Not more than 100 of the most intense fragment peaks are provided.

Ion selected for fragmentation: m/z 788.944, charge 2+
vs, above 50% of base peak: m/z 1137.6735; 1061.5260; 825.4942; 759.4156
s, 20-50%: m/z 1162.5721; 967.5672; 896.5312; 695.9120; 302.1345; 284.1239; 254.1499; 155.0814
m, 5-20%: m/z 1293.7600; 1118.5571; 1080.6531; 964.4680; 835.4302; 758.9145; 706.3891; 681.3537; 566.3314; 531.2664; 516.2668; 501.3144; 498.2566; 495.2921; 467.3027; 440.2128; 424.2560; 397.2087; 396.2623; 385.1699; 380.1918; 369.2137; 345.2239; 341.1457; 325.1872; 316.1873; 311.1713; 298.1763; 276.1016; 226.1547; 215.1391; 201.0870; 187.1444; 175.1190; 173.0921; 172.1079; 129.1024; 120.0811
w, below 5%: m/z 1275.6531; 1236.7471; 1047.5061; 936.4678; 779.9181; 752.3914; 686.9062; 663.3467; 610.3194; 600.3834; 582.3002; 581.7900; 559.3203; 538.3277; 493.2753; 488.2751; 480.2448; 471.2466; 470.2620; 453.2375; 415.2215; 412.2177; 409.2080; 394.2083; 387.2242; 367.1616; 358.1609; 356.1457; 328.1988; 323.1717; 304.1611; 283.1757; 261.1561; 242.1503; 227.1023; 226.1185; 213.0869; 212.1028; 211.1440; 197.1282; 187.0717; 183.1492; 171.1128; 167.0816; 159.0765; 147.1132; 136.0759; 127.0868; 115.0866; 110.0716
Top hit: DAPGVGLAAPQVGVGLR
Confidence in the match: very high
Close rivals: none close
Chemical formula: C69H117N21O21; Monoisotopic mass: 1575.8733 Da; Bond coverage: 12 of 16; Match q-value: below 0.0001; Organism: Myxococcus xanthus
What each peak is:
825.4942 y8
1137.6735 y12
967.5672 y10
896.5312 y9
695.9120 y15++
254.1499 internal PGV
284.1239 b3
341.1457 b4
175.1190 y1
311.1713 internal PGVG
424.2560 internal PGVGL
1080.6531 y11
495.2921 internal PGVGLA
440.2128 b5
1293.7600 y14
345.2239 y3
325.1872 internal PQV
681.3537 b8
501.3144 y5
328.1988 y3-NH3
159.0765 a2
412.2177 a5
242.1503 internal GLA
1236.7471 y13
663.3467 b8-H2O
226.1185 internal APG
610.3194 b7
187.0717 b2
752.3914 b9
600.3834 y6

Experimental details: The sample was obtained from Myxococcus xanthus DK 1622. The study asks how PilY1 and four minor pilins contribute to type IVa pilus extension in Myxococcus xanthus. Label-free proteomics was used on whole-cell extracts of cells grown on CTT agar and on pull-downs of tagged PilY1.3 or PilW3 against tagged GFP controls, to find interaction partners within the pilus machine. Experimental condition: strain: DK1622 derivative. The proteins were cleaved with trypsin. Analysis was carried out on Q Exactive.